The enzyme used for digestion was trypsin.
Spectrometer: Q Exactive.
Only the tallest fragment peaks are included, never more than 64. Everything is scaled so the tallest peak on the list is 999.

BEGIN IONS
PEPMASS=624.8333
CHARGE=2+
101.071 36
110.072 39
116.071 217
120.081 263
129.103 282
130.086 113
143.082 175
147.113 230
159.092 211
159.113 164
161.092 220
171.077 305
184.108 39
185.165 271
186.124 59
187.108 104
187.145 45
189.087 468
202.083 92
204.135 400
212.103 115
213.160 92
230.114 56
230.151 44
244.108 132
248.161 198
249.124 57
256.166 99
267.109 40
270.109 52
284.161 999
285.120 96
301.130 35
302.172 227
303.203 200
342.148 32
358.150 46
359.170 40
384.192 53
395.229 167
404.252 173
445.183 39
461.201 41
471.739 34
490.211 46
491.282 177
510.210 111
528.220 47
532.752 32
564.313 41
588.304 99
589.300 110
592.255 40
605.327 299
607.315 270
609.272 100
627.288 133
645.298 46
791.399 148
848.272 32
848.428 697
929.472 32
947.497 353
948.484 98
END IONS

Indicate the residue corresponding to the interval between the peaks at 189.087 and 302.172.
Gap 113.085: leucine or isoleucine (L/I), residue mass 113.084.

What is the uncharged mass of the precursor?
The neutral mass is 1247.652 Da, from (m/z − 1.00728) × 2.

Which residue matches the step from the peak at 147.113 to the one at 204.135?
The match is glycine (G): gap 57.022, residue mass 57.021.

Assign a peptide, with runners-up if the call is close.
STIVGWNSTVGK
P(correct): 99%

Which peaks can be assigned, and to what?
284.161: b(3)-18, 848.428: y(8), 189.087: b(2), 204.135: y(2), 947.497: y(9), 171.077: b(2)-18, 605.327: y(6), 129.103: y(1)-18, 185.165: int. IV-28, 147.113: y(1), 302.172: b(3), 161.092: a(2), 159.092: imm W, 303.203: y(3), 491.282: y(5), 404.252: y(4), 791.399: y(7), 244.108: int. GW, 130.086: y(1)-17, 187.108: y(2)-17, 588.304: y(6)-17, 213.160: int. IV, 202.083: int. NS, 186.124: y(2)-18, 358.150: int. GWN, 445.183: int. GWNS, 301.130: int. WN

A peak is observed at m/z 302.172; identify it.
The peak at m/z 302.172 is assigned to b(3), which represents the first 3 residues (STI), charge 1+.

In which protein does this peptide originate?
Mannose-1-phosphate guanyltransferase (mpg-1, Q7RVR8), residues 309 to 320.

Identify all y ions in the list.
y1, y2, y3, y4, y5, y6, y7, y8 and y9.

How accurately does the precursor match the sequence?
Since the calculated m/z is 624.8328, the error works out to +0.8 ppm.